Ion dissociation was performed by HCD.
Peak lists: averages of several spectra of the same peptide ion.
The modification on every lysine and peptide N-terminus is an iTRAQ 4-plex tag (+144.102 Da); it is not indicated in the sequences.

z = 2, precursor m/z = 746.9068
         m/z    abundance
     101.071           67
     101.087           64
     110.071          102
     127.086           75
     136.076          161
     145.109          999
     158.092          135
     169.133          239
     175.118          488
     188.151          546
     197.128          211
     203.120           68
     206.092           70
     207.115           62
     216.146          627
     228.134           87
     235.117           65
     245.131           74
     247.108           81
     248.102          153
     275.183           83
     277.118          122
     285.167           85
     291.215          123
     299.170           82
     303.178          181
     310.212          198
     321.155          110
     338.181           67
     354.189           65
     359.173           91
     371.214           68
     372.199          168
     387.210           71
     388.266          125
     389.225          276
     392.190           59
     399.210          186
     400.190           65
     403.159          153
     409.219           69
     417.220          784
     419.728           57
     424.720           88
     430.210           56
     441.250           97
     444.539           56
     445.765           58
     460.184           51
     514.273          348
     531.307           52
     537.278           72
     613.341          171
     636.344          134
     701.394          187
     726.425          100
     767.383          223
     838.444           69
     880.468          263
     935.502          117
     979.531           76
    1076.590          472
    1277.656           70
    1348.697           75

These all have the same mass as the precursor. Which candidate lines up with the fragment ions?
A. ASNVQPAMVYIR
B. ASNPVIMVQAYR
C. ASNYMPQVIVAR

Option: B; peptide: ASNPVIMVQAYR.

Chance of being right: 99%
Labelled peaks:
- 145.109: whole tag
- 417.220: b3
- 216.146: b1
- 188.151: a1
- 175.118: y1
- 1076.590: y9
- 514.273: b4
- 389.225: a3
- 880.468: y7
- 169.133: int(PV-CO)
- 767.383: y6
- 197.128: int(PV)
- 310.212: int(PVI)
- 399.210: b3-H2O
- 303.178: b2
- 613.341: b5
- 136.076: immonium Y
- 158.092: y1-NH3
- 636.344: y5
- 321.155: y2-NH3
- 726.425: b6
- 441.250: int(PVIM)
- 359.173: int(MVQ)
- 228.134: int(VQ)
- 285.167: b2-H2O
- 275.183: a2
- 299.170: int(VQA)
- 979.531: y8
- 245.131: int(IM)
- 537.278: y4
- 1277.656: y11
- 409.219: y3
- 101.071: immonium Q
- 338.181: y2
- 400.190: b3-NH3
- 392.190: y3-NH3
- 430.210: int(MVQA)